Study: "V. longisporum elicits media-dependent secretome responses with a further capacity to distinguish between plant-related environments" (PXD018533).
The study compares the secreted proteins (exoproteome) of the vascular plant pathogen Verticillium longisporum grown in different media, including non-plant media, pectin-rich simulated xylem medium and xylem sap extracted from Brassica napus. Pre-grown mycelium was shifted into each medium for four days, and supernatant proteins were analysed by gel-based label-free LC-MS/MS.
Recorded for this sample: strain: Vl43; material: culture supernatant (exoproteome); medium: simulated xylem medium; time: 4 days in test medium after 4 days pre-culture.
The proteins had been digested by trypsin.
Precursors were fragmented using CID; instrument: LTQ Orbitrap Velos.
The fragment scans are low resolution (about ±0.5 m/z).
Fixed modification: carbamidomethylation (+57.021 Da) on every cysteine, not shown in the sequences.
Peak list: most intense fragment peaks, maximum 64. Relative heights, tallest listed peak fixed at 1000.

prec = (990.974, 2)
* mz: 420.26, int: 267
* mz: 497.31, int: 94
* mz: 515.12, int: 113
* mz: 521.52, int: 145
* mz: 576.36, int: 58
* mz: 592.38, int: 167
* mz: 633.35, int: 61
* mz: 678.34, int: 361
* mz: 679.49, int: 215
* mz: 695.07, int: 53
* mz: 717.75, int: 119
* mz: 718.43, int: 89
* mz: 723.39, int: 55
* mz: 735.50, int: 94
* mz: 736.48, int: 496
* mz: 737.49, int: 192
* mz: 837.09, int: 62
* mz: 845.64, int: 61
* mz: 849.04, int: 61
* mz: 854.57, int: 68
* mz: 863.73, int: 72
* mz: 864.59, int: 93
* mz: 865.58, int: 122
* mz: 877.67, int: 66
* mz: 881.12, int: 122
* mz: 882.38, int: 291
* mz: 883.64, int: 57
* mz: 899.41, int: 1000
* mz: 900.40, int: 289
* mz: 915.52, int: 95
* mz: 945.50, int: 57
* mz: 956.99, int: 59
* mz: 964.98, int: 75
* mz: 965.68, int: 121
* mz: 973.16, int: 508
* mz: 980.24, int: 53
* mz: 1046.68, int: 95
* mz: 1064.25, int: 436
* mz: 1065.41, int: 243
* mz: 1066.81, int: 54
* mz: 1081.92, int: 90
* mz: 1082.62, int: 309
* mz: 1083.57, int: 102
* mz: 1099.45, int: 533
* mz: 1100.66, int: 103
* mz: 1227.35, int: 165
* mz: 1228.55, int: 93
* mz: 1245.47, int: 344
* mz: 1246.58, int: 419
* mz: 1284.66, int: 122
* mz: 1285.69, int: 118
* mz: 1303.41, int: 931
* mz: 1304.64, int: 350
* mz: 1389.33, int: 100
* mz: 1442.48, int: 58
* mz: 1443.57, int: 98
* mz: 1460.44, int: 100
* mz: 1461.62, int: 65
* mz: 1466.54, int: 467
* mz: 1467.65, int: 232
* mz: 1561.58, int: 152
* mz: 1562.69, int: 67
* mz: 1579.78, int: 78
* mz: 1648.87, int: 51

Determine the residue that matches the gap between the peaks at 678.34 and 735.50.
The residue mass of glycine (G) is 57.02, which matches the gap of 57.16.

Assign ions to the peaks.
y(3) +SWK (420.26), y(5) +AT (592.38), y(7) +GS (736.48), y(8) +Y (899.41), y(10) +TV (1099.45), y(11) +F (1246.58), y(12) +G (1303.41), y(13) +Y (1466.54), y(14) +L (1579.78), b(5) (515.12), b(6) +Y (678.34), b(7) +G (735.50), b(8) +F (882.38), b(10) +TV (1082.62), b(11) +Y (1245.47), b(14) +GSA (1460.44), b(15) +T (1561.58), b(16) +S (1648.87), y(15)-H2O^2+ (845.64), b(5)-H2O (497.31), b(12)-H2O (1284.66), b(14)-H2O (1442.48), b(14)-NH3 (1443.57), b(7)-NH3 or y(7)-H2O (718.43), y(7) M+1 (737.49), y(8) M+1 (900.40), b(10) M+1 (1083.57), b(12)-H2O M+1 (1285.69), b(14) M+1 (1461.62), y(13) M+1 (1467.65)

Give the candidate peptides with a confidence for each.
#1 SDAQLYGFTVYGSATSWK (near certain)

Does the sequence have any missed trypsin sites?
There are none.

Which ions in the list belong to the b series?
b5, b6, b7, b8, b10, b11, b14, b15 and b16.

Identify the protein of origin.
lytic cellulose monooxygenase (C4-dehydrogenating) (BN1708_000864, A0A0G4M8S3), residues 227 to 244; the same sequence is also encoded elsewhere (other genes: 4).

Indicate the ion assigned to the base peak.
The ion y(8) accounts for m/z 899.41: the last 8 residues (YGSATSWK), charge 1+.